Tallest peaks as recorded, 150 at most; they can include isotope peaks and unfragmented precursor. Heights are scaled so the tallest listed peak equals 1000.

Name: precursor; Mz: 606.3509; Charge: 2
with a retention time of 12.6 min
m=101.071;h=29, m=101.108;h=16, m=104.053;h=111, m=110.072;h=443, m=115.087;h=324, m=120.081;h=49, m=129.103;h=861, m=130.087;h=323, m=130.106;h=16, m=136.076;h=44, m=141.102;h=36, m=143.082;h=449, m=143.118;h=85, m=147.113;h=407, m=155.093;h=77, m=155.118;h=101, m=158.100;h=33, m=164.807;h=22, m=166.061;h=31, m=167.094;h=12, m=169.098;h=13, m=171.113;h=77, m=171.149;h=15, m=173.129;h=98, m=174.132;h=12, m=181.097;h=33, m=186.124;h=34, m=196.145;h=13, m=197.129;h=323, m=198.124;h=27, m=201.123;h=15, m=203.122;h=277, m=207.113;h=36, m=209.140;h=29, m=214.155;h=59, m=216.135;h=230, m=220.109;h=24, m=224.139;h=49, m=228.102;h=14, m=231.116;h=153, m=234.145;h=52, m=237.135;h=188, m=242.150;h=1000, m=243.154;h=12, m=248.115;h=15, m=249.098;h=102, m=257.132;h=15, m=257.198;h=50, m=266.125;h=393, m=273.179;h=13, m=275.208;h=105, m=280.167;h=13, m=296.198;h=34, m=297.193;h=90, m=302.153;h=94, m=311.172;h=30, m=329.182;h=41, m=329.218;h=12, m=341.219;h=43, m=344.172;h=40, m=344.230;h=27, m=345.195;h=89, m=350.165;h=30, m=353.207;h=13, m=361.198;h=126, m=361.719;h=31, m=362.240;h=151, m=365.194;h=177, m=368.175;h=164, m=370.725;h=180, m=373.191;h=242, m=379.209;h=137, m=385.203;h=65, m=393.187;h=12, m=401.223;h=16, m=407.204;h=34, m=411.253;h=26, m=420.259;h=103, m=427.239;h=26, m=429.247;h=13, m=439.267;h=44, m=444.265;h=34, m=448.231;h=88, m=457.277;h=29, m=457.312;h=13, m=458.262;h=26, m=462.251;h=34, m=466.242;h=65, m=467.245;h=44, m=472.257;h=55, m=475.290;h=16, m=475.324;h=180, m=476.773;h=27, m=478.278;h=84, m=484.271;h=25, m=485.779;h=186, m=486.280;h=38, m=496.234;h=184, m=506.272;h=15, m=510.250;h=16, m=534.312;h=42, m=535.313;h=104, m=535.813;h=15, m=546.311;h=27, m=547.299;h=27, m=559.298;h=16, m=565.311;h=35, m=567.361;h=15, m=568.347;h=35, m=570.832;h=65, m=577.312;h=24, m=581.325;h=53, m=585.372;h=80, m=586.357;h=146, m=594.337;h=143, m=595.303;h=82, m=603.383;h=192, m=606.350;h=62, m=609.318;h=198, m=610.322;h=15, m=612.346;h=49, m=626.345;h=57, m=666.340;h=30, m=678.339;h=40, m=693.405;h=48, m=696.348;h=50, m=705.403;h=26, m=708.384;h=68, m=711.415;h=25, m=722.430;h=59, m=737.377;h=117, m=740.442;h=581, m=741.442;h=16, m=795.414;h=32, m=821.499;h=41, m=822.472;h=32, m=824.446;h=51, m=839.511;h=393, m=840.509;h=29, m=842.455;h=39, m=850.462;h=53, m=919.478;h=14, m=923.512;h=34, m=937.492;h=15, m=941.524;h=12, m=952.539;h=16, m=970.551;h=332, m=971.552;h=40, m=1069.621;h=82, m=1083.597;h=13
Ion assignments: imm. Q 101.07; imm. K 101.11; imm. M 104.05; imm. H 110.07; a2 115.09; y1-18 129.10; y1-17 130.09; y1-18+i 130.11; b2 143.08; int(AV-28) 143.12; y1 147.11; int(AV) 171.11; int(LS-28) 173.13; int(LS-28)+i 174.13; int(SK-18) 198.12; int(LS) 201.12; int(VM-28) 203.12; int(VH-28) 209.14; a3 214.16; int(SK) 216.14; b3-18 224.14; int(VM) 231.12; int(VH) 237.14; b3 242.15; b3+i 243.15; y2-18 257.20; int(HQ) 266.13; y2 275.21; int(AVM) 302.15; int(QLS-18) 311.17; int(QLS) 329.18; int(LSK) 329.22; y3-18 344.23; a4 345.20; y6-18(2+) 361.72; y3 362.24; int(VHQ) 365.19; int(MVH) 368.18; y6(2+) 370.73; b4 373.19; int(HQL) 379.21; int(AVMV) 401.22; y7-18(2+) 411.25; y7(2+) 420.26; a5 444.27; int(QLSK) 457.28; y4-18 457.31; int(HQLS) 466.24; int(VMVH) 467.25; b5 472.26; y4 475.32; y8-18(2+) 476.77; int(VHQL) 478.28; y8(2+) 485.78; y8(2+)+i 486.28; int(MVHQ) 496.23; y9(2+) 535.31; y9(2+)+i 535.81; y10(2+) 570.83; a6 581.33; y5-18 585.37; y5-17 586.36; y5 603.38; prec(2+) 606.35; b6 609.32; b6+i 610.32; y6-18 722.43; b7 737.38; y6 740.44; y6+i 741.44; y7-18 821.50; a8 822.47; y7 839.51; y7+i 840.51; b8 850.46; b9-18 919.48; b9 937.49; y8-18 952.54; y8 970.55; y8+i 971.55; y9 1069.62
Best hit: AAVMVHQLSKK
ID confidence: 0.99
PTMs: none | Calculated monoisotopic mass: 1210.6856 Da | Precursor mass error: +1.3 ppm | Cleavages seen: 10 of 10 | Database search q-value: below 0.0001 | Protein match: Catenin beta-1 (Ctnnb1, Q02248) | Order not shown by the fragments: none

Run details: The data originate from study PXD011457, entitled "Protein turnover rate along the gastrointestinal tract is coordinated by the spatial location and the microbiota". Sample organism: Mus musculus. Sample conditions: fraction: SAX fraction pH 11. Digested with trypsin. Peptides were fragmented with HCD.